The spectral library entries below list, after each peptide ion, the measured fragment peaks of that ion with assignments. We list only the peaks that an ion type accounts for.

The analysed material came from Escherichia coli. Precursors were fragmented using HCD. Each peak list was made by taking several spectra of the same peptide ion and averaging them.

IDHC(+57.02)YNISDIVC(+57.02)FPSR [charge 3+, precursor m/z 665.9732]
175.119 25 y(1)+
200.139 6 NI-CO internal
201.123 17 a(2)+
203.066 5 SD internal
228.134 6 NI internal
229.118 6 b(2)+
260.106 8 VC(+57.02) internal
280.111 12 C(+57.02)F-CO internal
298.096 4 HC(+57.02) internal
308.106 3 C(+57.02)F internal
342.177 26 y(3)-NH3+
359.203 52 y(3)+
366.177 10 b(3)+
489.244 4 y(4)-NH3+
506.272 55 y(4)+
526.208 13 b(4)+
649.277 6 y(5)-NH3+
689.271 14 b(5)+
765.371 100 y(6)+
775.319 5 a(6)+
786.287 5 b(6)-NH3+
803.314 65 b(6)+
878.454 25 y(7)+
916.397 27 b(7)+
993.482 33 y(8)+
1003.428 4 b(8)+
1080.514 29 y(9)+
1100.443 7 b(9)-H2O+
1118.457 63 b(9)+
1231.538 12 b(10)+
Reliability: 99%

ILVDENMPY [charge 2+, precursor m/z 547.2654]
84.045 10 imm E-H2O
86.097 84 imm L/I
87.056 5 imm N
102.055 5 imm E
104.053 18 imm M
136.076 22 imm Y
182.081 25 y(1)+
199.180 22 a(2)+
227.175 18 b(2)+
279.134 100 y(2)+
359.119 13 DEN internal
458.188 5 VDEN internal
490.159 7 DENM internal
684.356 4 b(6)+
Reliability: 99%

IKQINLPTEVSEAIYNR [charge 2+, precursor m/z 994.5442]
175.119 6 y(1)+
214.155 3 QI-CO internal
242.150 4 QI internal
242.186 10 b(2)+
341.220 2 INL internal
352.235 3 b(3)-H2O+
356.193 6 QIN internal
370.245 18 b(3)+
452.224 6 y(3)+
469.274 4 QINL internal
483.329 6 b(4)+
565.306 2 y(4)+
580.347 7 b(5)-NH3+
597.373 11 b(5)+
636.347 6 y(5)+
682.463 4 a(6)+
693.432 6 b(6)-NH3+
710.457 17 b(6)+
852.422 8 y(7)+
864.951 3 y(15)-H2O++
938.003 5 y(16)++
951.490 6 y(8)+
986.026 6 precursor-NH3++
1080.534 3 y(9)+
1181.581 4 y(10)+
1260.625 5 y(11)-H2O+
1278.634 100 y(11)+
1391.719 15 y(12)+
1488.739 2 y(13)-NH3+
1505.762 27 y(13)+
1618.848 15 y(14)+
1729.880 2 y(15)-NH3+
1746.905 6 y(15)+
Reliability: 99%

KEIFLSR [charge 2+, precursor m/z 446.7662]
84.081 100 imm K-NH3
86.097 26 imm L/I
101.108 5 a(1)+
112.087 1 imm R-NH3
120.081 5 imm F
158.092 2 y(1)-NH3+
175.119 8 y(1)+
240.134 8 b(2)-H2O+
241.118 5 b(2)-NH3+
245.125 2 y(2)-NH3+
258.145 3 b(2)+
262.151 2 y(2)+
353.219 1 b(3)-H2O+
375.235 3 y(3)+
522.304 11 y(4)+
635.387 16 y(5)+
764.430 11 y(6)+
Reliability: 99%

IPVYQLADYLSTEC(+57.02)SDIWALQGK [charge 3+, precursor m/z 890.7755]
101.071 12 imm Q
102.055 16 imm E
129.102 50 y(1)-H2O+
130.086 13 y(1)-NH3+
133.043 11 imm C(cam)
136.076 100 imm Y
147.113 21 y(1)+
159.092 52 imm W
169.133 14 PV-CO internal
183.149 10 a(2)+
197.129 15 PV internal
201.124 16 LS internal
204.135 41 y(2)+
211.144 14 b(2)+
314.179 12 y(3)-H2O+
315.166 21 y(3)-NH3+
332.194 37 y(3)+
363.097 14 C(+57.02)SD internal
445.279 30 y(4)+
488.251 13 PVYQ internal
516.316 33 y(5)+
601.335 22 b(5)+
702.397 40 y(6)+
714.422 9 b(6)+
815.479 9 y(7)+
900.487 56 b(8)+
930.505 15 y(8)+
1017.536 21 y(9)+
1063.543 43 b(9)+
1177.578 26 y(10)+
Reliability: 99%